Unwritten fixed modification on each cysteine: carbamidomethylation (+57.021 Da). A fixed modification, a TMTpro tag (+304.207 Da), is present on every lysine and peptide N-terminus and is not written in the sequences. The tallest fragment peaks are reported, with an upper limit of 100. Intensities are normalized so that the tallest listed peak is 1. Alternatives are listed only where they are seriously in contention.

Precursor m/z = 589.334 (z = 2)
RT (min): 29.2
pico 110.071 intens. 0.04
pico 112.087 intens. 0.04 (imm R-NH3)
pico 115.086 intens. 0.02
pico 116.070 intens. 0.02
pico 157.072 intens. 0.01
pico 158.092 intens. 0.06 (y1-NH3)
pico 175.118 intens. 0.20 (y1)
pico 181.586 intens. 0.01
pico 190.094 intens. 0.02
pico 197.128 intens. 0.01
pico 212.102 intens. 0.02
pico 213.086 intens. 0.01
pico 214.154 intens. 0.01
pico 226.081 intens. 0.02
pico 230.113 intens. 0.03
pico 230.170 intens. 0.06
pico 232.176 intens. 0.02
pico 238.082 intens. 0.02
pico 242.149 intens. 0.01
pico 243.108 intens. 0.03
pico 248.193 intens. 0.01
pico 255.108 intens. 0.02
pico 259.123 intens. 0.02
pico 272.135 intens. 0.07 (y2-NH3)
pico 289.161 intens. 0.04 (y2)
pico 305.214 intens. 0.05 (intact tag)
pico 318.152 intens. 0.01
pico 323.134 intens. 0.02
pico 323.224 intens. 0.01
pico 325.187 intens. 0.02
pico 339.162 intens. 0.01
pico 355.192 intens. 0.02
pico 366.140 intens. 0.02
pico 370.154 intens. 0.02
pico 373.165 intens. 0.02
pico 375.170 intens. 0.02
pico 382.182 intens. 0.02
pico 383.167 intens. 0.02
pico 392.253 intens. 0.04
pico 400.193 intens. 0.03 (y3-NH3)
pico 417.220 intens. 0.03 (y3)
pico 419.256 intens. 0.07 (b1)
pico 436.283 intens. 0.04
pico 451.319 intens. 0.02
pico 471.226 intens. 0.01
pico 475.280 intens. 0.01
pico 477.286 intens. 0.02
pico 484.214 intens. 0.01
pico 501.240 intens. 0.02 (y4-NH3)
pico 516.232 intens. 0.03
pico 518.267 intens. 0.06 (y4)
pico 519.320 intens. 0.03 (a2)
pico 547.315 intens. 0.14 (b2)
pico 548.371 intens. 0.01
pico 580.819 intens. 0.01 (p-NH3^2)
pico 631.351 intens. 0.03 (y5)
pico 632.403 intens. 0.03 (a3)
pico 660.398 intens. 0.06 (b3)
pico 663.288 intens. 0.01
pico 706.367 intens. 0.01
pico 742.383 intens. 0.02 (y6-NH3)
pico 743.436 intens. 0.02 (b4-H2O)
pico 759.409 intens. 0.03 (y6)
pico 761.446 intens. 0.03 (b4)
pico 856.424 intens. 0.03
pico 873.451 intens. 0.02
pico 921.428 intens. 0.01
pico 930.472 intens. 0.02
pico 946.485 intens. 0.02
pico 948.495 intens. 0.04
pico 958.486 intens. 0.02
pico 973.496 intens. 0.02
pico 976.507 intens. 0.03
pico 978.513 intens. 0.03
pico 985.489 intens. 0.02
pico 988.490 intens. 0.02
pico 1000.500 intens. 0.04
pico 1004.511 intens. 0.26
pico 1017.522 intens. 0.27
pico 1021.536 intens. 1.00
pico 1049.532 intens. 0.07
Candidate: NQLTQNR
Chance of being right: 99%
PTMs: only the fixed ones
Calculated monoisotopic mass: 1176.6536 Da
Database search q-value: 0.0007
Precursor neutral mass: 1176.653 Da
Residues whose order the peaks leave open: none

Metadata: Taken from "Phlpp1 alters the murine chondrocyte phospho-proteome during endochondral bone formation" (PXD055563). Taxonomy: Mus musculus. Sample conditions: material: chondrocytes; extract: total protein (unenriched); fraction: 11. The peptides result from digestion with trypsin. The instrument was Orbitrap Fusion Lumos.